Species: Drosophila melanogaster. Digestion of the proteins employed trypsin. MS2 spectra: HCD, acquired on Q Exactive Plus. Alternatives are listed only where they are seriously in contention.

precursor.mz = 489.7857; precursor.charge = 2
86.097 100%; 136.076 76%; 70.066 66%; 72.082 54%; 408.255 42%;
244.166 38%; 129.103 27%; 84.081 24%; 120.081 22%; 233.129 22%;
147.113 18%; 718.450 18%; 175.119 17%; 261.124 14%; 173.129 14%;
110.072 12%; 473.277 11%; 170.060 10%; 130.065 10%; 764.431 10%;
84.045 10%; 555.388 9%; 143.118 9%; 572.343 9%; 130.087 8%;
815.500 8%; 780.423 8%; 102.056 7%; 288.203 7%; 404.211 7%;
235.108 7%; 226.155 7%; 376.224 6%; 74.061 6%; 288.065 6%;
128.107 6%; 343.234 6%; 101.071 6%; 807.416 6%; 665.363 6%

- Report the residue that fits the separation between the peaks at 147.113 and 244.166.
  Peak-to-peak difference 97.053; matches proline (P), residue mass 97.053.

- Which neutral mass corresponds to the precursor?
  977.557 Da [(m/z − 1.00728) × 2].

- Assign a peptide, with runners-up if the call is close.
  1. YPYLVVPK (confidence 99%)

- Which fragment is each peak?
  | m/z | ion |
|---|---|
| 147.113 | y1 |
| 244.166 | y2 |
| 343.234 | y3 |
| 555.388 | y5 |
| 718.450 | y6 |
| 815.500 | y7 |
| 408.255 | y7++ |
| 261.124 | b2 |
| 129.103 | y1-H2O |
| 130.087 | y1-NH3 |
| 226.155 | y2-H2O |
| 233.129 | a2 |
| 376.224 | int. YLV |
| 473.277 | int. PYLV |
| 572.343 | int. PYLVV |
| 70.066 | P immonium |
| 72.082 | V immonium |
| 84.081 | K-NH3 immonium |
| 86.097 | L/I immonium |
| 136.076 | Y immonium |

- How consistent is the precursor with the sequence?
  By calculation the m/z is 489.7866, which means an error of -1.8 ppm.

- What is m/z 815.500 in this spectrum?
  You are looking at y7 at m/z 815.500, which corresponds to the last 7 residues (PYLVVPK), charge 1+.

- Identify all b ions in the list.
  b2.